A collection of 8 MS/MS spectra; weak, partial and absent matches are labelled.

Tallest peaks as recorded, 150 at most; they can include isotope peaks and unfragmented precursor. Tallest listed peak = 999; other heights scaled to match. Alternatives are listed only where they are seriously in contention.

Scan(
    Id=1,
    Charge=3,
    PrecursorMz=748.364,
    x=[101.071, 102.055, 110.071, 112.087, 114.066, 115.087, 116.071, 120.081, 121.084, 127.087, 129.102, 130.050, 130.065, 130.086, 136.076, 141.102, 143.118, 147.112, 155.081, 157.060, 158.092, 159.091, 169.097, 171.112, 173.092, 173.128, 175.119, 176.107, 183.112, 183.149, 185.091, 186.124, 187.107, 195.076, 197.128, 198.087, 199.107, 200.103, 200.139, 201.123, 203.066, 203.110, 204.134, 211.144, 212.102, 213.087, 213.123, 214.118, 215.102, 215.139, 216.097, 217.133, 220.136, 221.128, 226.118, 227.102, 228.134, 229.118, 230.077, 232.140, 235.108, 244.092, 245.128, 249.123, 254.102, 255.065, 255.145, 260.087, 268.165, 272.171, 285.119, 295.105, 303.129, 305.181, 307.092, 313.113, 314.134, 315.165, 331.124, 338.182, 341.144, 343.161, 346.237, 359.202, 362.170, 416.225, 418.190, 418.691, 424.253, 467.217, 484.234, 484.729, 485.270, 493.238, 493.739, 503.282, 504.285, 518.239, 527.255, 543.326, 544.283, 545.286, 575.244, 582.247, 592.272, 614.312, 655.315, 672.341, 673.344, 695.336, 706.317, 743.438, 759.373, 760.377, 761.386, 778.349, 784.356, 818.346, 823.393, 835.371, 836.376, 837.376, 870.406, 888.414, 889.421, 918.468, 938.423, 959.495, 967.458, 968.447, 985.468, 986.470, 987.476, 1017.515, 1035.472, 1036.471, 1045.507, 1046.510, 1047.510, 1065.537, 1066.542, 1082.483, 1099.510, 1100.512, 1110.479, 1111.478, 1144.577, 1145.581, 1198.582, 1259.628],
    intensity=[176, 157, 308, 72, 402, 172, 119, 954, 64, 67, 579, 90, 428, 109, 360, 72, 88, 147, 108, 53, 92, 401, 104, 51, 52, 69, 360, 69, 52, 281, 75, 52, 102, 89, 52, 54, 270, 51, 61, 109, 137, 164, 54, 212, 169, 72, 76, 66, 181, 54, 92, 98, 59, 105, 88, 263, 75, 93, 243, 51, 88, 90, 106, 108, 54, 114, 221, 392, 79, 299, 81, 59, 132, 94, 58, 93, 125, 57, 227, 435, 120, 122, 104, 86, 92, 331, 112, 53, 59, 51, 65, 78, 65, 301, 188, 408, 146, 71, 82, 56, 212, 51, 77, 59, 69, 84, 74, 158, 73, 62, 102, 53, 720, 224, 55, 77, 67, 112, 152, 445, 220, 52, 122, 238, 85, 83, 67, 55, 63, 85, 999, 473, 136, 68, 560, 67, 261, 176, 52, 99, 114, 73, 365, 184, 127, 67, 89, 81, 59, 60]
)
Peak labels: 101.071 imm. Q | 102.055 imm. E | 112.087 imm. R-NH3 | 136.076 imm. Y | 158.092 y1-NH3 | 159.091 imm. W | 175.119 y1 | 200.103 y4-NH3++ | 255.145 y2-NH3 | 268.165 internal GPL | 272.171 y2 | 314.134 internal PES | 341.144 internal NPE | 359.202 y3 | 416.225 y4 | 418.190 b7++ | 418.691 b7++ isotope | 424.253 internal PLVN | 484.234 y9-H2O++ | 484.729 y9-NH3++ | 493.238 y9++ | 493.739 y9++ isotope | 527.255 y5-NH3 | 544.283 y5 | 545.286 y5 isotope | 575.244 b5-NH3 | 592.272 b5 | 655.315 y6-NH3 | 672.341 y6 | 673.344 y6 isotope | 759.373 y7 | 760.377 y7 isotope | 761.386 y7 2nd isotope | 778.349 b6 | 818.346 b7-NH3 | 835.371 b7 | 836.376 b7 isotope | 837.376 b7 2nd isotope | 870.406 y8-H2O | 888.414 y8 | 889.421 y8 isotope | 967.458 y9-H2O | 968.447 y9-NH3 | 985.468 y9 | 986.470 y9 isotope | 987.476 y9 2nd isotope | 1017.515 a9 | 1045.507 b9 | 1046.510 b9 isotope | 1047.510 b9 2nd isotope | 1082.483 y10-NH3 | 1099.510 y10 | 1100.512 y10 isotope | 1144.577 b10 | 1145.581 b10 isotope | 1198.582 y11
Interpretation: KYEGNWGPLVNPESQQGSPR
Assignment confidence: near certain, 99%
Could also be: -
Elemental formula: C98H147N29O32
Explained intensity: 44%

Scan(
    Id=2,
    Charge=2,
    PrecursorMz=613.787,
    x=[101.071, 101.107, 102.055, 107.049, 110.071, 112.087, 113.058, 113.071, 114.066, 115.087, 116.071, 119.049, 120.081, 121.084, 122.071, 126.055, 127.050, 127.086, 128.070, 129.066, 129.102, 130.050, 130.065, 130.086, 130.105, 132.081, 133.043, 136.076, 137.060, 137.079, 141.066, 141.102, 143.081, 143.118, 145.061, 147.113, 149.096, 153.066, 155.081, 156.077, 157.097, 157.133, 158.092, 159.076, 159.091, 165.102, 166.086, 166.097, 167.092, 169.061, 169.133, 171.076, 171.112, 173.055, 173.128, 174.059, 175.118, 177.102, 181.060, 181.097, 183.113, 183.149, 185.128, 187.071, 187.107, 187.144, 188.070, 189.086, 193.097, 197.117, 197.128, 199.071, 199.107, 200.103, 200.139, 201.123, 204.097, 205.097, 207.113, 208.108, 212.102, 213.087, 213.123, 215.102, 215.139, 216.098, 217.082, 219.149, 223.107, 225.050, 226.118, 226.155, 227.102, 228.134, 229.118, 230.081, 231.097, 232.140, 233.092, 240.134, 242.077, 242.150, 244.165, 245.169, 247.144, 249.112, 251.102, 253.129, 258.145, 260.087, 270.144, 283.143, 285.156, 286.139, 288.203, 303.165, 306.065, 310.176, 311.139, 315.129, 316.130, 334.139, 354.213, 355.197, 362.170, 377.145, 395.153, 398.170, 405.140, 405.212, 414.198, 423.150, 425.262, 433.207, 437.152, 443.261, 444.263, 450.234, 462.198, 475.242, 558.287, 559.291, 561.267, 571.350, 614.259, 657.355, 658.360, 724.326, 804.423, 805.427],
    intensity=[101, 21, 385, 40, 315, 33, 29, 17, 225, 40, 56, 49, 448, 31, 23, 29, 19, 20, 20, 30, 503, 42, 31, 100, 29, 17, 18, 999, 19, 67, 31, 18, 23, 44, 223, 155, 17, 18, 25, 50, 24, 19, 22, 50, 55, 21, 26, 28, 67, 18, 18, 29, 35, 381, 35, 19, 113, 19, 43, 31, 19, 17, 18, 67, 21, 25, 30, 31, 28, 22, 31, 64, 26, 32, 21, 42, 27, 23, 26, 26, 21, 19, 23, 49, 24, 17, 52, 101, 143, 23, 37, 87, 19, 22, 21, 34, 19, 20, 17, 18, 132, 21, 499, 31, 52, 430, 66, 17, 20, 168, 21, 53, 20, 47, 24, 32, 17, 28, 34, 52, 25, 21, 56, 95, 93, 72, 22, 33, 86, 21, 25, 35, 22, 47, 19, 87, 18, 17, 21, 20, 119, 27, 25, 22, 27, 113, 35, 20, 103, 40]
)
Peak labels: 101.071 imm. Q | 101.107 imm. K | 102.055 imm. E | 120.081 imm. F | 121.084 imm. F isotope | 129.102 y1-H2O | 130.086 y1-NH3 | 136.076 imm. Y | 137.079 imm. Y isotope | 145.061 a1 | 147.113 y1 | 159.076 internal DA-CO | 173.055 b1 | 174.059 b1 isotope | 187.071 internal DA | 187.107 internal VD-CO | 200.103 internal AQ | 215.102 internal VD | 219.149 internal FV-CO | 223.107 internal SY-CO | 226.118 internal QP | 226.155 y2-H2O | 233.092 internal SY-H2O | 242.077 b2-H2O | 244.165 y2 | 245.169 y2 isotope | 247.144 internal FV | 251.102 internal SY | 260.087 b2 | 283.143 internal YF-CO | 286.139 internal VDA | 311.139 internal YF | 315.129 internal DAQ | 316.130 internal DAQ isotope | 354.213 y3-H2O | 355.197 y3-NH3 | 362.170 internal FVD | 395.153 a3 | 398.170 internal SYF | 405.140 b3-H2O | 414.198 internal VDAQ | 423.150 b3 | 433.207 internal FVDA | 443.261 y4 | 444.263 y4 isotope | 475.242 y8-H2O++ | 558.287 y5 | 559.291 y5 isotope | 657.355 y6 | 658.360 y6 isotope | 804.423 y7 | 805.427 y7 isotope
Interpretation: (carb)-ESYFVDAQPK
Assignment confidence: very likely, 90%
Could also be: -
Elemental formula: C55H79N13O19
Explained intensity: 63%

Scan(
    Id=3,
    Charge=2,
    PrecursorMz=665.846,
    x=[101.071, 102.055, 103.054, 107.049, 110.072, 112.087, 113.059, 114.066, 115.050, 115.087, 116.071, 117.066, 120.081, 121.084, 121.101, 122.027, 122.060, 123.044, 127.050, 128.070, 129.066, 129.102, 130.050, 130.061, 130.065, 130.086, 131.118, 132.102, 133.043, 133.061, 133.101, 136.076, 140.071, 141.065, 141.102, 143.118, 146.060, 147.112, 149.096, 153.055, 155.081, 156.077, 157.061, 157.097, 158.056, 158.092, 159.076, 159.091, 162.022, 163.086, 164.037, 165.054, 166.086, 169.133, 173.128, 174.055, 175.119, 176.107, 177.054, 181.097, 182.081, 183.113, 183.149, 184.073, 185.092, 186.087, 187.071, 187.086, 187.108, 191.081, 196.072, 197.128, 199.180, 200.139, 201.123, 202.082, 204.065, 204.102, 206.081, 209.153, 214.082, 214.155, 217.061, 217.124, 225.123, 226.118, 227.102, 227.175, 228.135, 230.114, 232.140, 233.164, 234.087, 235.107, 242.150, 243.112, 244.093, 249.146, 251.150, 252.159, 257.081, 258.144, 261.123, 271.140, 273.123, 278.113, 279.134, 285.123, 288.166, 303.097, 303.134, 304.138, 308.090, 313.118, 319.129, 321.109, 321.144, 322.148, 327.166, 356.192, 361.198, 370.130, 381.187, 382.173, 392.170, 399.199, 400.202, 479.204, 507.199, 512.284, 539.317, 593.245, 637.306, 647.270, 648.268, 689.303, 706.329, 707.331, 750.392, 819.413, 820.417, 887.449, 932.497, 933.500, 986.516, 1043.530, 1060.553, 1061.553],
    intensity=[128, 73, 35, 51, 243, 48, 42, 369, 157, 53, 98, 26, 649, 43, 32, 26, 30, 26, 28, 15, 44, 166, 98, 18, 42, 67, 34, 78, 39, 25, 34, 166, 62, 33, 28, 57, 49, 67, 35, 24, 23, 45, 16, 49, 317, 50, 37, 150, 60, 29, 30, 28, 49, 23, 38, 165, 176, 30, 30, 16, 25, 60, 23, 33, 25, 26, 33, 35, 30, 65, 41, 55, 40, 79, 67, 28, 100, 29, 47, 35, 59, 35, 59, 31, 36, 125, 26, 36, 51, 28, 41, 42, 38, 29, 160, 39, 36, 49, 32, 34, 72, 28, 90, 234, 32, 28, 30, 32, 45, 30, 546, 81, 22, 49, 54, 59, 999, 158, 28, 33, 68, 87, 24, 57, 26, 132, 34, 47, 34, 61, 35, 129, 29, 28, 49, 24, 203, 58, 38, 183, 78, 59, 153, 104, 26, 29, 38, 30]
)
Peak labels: 101.071 imm. Q | 112.087 imm. R-NH3 | 130.061 a1 | 133.043 imm. C(cam) | 158.056 b1 | 158.092 y1-NH3 | 175.119 y1 | 232.140 y2 | 271.140 b2 | 381.187 b3-H2O | 382.173 b3-NH3 | 392.170 y3 | 399.199 b3 | 400.202 b3 isotope | 479.204 y4 | 512.284 b4 | 593.245 y5 | 689.303 y6-NH3 | 706.329 y6 | 707.331 y6 isotope | 819.413 y7 | 820.417 y7 isotope | 932.497 y8 | 933.500 y8 isotope | 1043.530 y9-NH3 | 1060.553 y9 | 1061.553 y9 isotope
Interpretation: (carb)-NLQLILNSC(cam)GR
Assignment confidence: very likely, 90%
Could also be: -
Elemental formula: C54H95N19O18S
Explained intensity: 22%

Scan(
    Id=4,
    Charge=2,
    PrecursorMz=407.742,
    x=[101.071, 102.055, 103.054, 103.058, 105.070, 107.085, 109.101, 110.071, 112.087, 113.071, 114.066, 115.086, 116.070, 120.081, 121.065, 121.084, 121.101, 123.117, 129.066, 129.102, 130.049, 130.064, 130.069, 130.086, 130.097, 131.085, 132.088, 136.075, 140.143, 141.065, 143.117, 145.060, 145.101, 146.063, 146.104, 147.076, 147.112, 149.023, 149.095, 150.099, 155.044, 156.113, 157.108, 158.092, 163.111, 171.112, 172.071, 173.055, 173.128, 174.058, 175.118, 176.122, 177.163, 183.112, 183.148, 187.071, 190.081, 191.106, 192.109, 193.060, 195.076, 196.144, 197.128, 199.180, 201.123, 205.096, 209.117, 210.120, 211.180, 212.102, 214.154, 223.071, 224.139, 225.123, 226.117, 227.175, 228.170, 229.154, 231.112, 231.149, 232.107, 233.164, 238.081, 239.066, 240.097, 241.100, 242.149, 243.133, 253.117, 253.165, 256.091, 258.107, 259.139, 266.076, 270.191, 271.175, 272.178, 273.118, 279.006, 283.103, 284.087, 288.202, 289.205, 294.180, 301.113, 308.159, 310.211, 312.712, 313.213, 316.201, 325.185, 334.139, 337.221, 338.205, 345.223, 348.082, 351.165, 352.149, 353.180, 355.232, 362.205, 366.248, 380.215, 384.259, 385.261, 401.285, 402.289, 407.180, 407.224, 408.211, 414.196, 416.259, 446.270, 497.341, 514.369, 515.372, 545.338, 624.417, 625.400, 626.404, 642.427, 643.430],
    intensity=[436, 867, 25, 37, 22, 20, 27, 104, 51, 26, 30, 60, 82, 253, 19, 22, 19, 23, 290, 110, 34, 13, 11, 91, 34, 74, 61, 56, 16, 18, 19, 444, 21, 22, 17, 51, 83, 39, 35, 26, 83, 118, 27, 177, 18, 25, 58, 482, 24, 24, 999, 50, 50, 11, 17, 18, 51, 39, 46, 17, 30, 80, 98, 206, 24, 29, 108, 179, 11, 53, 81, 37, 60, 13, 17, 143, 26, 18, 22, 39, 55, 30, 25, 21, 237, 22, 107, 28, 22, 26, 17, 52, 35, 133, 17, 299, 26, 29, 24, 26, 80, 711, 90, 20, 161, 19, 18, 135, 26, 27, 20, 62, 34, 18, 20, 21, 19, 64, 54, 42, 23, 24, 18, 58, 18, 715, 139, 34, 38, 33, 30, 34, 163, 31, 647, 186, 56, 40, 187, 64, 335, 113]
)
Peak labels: no assignments
Interpretation: no reliable match

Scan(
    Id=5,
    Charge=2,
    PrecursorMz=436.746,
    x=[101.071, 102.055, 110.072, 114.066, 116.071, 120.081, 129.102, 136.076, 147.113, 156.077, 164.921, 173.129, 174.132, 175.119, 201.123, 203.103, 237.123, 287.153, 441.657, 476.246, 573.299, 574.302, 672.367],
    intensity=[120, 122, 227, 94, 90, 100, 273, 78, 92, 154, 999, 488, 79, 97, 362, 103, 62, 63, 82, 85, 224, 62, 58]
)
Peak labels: 129.102 y1-H2O | 147.113 y1 | 173.129 a2 | 174.132 a2 isotope | 201.123 b2 | 287.153 y7++ | 476.246 y6 | 573.299 y7 | 574.302 y7 isotope | 672.367 y8
Interpretation: TVVPGGTGGK
Assignment confidence: very likely, 90%
Could also be: -
Elemental formula: C37H65N11O13
Explained intensity: 43%

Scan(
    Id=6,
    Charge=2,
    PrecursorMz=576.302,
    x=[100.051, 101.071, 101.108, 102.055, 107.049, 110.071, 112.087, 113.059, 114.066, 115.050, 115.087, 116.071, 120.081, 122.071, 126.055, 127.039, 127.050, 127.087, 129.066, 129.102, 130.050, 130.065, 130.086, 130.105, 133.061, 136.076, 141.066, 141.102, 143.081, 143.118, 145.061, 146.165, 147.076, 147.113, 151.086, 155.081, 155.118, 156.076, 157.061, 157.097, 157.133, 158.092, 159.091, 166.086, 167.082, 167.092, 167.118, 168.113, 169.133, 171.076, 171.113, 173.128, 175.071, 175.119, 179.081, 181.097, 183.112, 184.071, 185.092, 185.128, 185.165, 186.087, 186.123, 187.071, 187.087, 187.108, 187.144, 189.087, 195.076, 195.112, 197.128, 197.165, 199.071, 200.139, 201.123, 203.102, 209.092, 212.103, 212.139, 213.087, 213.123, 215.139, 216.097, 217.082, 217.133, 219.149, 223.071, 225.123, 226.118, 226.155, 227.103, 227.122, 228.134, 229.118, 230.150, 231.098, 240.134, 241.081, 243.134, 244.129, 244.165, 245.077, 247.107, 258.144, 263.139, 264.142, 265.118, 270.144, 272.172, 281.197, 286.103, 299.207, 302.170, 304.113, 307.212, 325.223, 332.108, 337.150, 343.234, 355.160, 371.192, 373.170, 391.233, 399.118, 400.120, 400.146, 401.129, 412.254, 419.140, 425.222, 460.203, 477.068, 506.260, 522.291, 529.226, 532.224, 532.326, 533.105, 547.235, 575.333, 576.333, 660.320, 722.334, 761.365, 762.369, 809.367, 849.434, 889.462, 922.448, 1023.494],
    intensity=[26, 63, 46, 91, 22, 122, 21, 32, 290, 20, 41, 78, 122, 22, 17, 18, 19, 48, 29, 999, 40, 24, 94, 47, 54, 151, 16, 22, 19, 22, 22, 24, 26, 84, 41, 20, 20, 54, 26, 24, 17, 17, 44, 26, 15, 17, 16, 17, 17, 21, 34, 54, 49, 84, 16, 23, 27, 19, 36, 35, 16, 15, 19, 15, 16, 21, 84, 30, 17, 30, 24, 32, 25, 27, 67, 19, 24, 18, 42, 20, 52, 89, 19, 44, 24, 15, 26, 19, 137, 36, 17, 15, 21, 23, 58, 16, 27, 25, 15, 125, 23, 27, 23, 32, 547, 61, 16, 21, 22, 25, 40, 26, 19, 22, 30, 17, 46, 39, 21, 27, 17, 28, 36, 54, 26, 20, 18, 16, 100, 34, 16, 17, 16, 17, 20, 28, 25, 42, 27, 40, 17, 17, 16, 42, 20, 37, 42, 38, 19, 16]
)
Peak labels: 101.108 a1 | 102.055 imm. E | 120.081 imm. F | 166.086 y1 | 212.139 b2-H2O | 213.123 b2-NH3 | 230.150 b2 | 263.139 y2 | 264.142 y2 isotope | 325.223 b3-H2O | 343.234 b3 | 391.233 y3 | 412.254 b4-H2O | 506.260 y4 | 722.334 y6 | 761.365 b7 | 762.369 b7 isotope | 809.367 y7 | 889.462 b8 | 922.448 y8 | 1023.494 y9
Interpretation: KTISSEDKPF
Assignment confidence: very likely, 95%
Could also be: -
Elemental formula: C51H82N12O18
Explained intensity: 20%

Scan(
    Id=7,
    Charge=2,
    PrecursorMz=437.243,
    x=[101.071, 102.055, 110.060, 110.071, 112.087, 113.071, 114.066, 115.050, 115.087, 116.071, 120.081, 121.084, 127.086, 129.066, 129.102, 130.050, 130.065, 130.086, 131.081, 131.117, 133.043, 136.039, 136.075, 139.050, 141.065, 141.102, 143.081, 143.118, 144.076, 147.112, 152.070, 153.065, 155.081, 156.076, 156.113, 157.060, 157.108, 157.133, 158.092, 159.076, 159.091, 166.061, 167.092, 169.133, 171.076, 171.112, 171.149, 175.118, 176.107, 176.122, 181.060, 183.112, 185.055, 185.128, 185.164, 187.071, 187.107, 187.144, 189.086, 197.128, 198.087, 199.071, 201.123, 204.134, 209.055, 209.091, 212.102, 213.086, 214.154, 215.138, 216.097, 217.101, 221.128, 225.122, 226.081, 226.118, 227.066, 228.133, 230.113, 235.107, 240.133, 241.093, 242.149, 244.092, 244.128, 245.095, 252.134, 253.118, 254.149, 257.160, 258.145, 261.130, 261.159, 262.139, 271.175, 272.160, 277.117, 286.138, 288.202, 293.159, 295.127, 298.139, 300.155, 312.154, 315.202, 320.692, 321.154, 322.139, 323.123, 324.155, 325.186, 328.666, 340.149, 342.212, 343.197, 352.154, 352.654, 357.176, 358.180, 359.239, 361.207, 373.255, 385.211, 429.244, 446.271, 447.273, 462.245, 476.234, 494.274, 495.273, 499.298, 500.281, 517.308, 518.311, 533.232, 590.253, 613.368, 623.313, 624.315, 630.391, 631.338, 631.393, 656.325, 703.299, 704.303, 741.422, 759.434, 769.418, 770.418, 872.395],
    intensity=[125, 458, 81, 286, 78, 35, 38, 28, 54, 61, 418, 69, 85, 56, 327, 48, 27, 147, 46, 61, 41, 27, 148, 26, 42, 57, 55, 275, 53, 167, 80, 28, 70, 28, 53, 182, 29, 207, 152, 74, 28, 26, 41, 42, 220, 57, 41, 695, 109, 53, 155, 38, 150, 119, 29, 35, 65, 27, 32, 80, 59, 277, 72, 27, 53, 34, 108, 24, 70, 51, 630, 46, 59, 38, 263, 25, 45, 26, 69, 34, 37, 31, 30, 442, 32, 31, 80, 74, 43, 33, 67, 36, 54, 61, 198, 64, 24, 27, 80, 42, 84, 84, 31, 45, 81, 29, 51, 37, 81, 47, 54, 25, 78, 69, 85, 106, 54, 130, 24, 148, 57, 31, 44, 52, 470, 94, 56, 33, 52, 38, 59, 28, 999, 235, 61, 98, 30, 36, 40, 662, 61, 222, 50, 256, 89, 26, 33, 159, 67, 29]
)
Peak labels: no assignments
Interpretation: none found

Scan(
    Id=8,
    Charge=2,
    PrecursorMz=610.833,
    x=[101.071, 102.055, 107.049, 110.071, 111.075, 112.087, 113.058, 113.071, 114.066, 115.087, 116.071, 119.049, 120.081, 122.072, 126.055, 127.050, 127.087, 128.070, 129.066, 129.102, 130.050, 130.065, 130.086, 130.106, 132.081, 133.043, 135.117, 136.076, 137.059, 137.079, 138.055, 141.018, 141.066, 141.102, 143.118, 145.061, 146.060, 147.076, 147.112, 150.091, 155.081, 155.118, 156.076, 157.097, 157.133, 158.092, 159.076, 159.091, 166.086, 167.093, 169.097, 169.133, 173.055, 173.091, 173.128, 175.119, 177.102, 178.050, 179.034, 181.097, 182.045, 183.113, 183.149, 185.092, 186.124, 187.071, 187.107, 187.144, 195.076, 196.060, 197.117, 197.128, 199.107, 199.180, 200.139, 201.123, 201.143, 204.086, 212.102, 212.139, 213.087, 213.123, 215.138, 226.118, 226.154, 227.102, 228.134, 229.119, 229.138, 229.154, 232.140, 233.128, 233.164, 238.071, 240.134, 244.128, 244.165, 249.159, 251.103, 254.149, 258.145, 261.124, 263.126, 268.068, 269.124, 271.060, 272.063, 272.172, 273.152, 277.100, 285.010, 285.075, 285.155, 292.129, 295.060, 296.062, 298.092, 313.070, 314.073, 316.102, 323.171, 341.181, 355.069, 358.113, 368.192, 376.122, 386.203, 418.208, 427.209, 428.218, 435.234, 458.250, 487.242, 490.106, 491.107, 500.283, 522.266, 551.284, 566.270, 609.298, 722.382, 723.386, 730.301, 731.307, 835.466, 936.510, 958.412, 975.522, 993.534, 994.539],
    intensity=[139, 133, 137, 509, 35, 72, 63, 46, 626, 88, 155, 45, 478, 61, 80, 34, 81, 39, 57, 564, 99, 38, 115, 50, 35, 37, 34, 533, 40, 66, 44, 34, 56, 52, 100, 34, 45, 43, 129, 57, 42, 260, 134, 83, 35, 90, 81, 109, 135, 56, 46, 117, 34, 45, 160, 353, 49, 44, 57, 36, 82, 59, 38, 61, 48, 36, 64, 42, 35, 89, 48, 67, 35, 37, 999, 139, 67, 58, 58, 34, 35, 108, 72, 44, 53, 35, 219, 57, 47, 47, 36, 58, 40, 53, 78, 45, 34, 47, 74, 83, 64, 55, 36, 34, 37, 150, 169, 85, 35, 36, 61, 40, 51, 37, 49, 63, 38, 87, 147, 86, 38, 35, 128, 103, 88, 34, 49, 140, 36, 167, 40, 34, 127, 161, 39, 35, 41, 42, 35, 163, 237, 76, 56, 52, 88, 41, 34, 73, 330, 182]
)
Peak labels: 112.087 imm. R-NH3 | 136.076 imm. Y | 137.079 imm. Y isotope | 158.092 y1-NH3 | 175.119 y1 | 200.139 a2 | 201.143 a2 isotope | 228.134 b2 | 229.138 b2 isotope | 285.155 b3 | 368.192 b4-H2O | 386.203 b4 | 418.208 y3-NH3 | 435.234 y3 | 522.266 y4 | 722.382 y6 | 723.386 y6 isotope | 835.466 y7 | 936.510 y8 | 975.522 y9-H2O | 993.534 y9 | 994.539 y9 isotope
Interpretation: (cam)-GIGTIISSPYR
Assignment confidence: likely, 65%
Could also be: something else (long shot, 35%)

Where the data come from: Digestion enzyme: trypsin.